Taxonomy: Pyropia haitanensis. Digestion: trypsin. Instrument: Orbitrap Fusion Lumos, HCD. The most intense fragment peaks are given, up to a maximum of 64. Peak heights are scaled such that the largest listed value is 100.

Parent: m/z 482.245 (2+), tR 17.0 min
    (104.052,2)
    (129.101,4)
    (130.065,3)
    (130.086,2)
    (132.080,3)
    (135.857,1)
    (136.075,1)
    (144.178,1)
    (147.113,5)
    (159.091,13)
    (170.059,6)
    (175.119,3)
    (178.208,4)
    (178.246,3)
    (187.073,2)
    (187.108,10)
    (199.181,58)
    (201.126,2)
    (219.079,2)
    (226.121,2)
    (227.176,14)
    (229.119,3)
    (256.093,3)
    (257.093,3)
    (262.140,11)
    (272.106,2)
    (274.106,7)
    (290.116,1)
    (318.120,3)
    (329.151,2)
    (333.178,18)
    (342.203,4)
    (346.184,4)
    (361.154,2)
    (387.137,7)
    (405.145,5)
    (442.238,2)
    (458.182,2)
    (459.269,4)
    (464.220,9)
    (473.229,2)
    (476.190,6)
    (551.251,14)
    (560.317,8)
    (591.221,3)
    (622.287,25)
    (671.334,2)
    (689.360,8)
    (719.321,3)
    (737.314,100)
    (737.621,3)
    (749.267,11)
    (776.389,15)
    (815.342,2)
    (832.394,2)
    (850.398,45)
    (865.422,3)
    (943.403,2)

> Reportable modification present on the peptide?
None.

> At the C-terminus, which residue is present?
K = lysine.

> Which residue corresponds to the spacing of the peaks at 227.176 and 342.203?
Between the peaks lies a gap of 115.027, matching aspartate (D), for which the residue mass is 115.027.

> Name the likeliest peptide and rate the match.
ILDASMADK (0.99)

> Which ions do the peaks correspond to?
104.05: M immonium
129.10: y1-H2O
130.09: y1-NH3
147.11: y1
187.07: int(DA)
199.18: a2
219.08: int(SM)
227.18: b2
229.12: int(LD)
256.09: int(DAS-H2O)
262.14: y2
272.11: int(ASM-H2O)
274.11: int(DAS)
290.12: int(ASM)
333.18: y3
342.20: b3
361.15: int(ASMA)
405.15: int(DASM)
464.22: y4
551.25: y5
622.29: y6
737.31: y7
832.39: y8-H2O
850.40: y8

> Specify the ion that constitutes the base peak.
The peak at m/z 737.314 is assigned to y7, which represents the last 7 residues (DASMADK), charge 1+.